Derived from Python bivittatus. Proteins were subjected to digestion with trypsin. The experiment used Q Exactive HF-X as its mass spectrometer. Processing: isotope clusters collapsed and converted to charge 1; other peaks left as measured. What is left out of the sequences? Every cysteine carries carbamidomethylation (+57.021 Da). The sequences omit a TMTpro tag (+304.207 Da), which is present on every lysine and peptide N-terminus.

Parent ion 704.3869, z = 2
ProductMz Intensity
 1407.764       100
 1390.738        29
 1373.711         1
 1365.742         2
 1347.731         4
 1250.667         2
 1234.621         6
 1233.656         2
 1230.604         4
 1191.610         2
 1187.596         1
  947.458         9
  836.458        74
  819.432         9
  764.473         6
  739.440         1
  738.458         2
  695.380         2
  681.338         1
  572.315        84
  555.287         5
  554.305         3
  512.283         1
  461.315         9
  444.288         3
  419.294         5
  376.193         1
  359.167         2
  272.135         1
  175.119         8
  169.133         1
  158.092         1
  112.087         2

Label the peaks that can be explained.
112.09 is imm(R-NH3); 158.09 is y1-NH3; 175.12 is y1; 272.14 is y2-NH3; 359.17 is y3-NH3; 376.19 is y3; 461.32 is b1; 554.31 is y5-H2O; 555.29 is y5-NH3; 572.32 is y5; 695.38 is precursor-H2O++; 819.43 is b4-NH3; 836.46 is b4; 947.46 is y8; 1233.66 is b8; 1407.76 is precursor

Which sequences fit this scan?
- RPYDPVSNR (0.99)